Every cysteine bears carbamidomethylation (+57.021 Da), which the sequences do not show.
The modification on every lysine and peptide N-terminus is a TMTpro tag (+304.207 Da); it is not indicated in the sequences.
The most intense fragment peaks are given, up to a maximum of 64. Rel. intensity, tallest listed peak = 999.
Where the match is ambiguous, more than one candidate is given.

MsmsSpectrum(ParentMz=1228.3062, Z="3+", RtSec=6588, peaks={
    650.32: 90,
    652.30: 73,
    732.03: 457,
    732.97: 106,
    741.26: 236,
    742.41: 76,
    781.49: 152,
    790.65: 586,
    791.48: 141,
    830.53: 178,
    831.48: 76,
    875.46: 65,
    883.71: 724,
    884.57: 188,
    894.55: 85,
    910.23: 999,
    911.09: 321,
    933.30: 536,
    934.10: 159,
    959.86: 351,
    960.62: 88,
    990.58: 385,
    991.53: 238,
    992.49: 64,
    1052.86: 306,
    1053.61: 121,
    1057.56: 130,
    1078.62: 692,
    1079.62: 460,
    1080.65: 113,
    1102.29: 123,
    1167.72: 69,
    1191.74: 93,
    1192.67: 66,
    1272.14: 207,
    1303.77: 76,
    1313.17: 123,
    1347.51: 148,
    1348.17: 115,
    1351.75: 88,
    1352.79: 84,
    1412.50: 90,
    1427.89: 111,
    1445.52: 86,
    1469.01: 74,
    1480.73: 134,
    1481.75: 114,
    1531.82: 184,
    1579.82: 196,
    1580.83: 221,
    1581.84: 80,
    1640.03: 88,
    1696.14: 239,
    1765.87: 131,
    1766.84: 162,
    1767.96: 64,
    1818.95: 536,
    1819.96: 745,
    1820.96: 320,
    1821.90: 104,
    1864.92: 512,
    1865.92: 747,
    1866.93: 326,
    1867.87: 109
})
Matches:
* PSDLLCPETYVWVPIEQCLPSLENSK (90%)
PTMs: only the fixed ones; Calculated mass: 3681.8920 Da
Ion assignments: {"y(3)+": 652.30, "y(4)+": 781.49, "y(5)+": 894.55, "y(7)+": 1078.62, "y(8)+": 1191.74, "y(9)+": 1351.75, "y(13)+": 1818.95, "y(13)++": 910.23, "y(14)++": 959.86, "y(15)++": 1052.86, "y(16)++": 1102.29, "y(20)++": 1347.51, "b(5)+": 830.53, "b(6)+": 990.58, "b(10)+": 1480.73, "b(11)+": 1579.82, "b(11)++": 790.65, "b(12)+": 1765.87, "b(13)+": 1864.92, "b(13)++": 933.30, "b(5)+ M+1": 831.48, "b(6)+ M+1": 991.53, "y(7)+ M+1": 1079.62, "y(8)+ M+1": 1192.67, "y(9)+ M+1": 1352.79, "b(10)+ M+1": 1481.75, "b(11)+ M+1": 1580.83, "b(12)+ M+1": 1766.84, "y(13)+ M+1": 1819.96}

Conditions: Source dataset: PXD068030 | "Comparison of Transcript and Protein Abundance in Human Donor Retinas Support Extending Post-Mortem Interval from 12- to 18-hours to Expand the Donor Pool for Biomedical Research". In terms of species, the sample is from Homo sapiens. The sample was digested using trypsin. Acquisition: CID on Orbitrap Eclipse. Fragment m/z values are accurate only to about 0.5.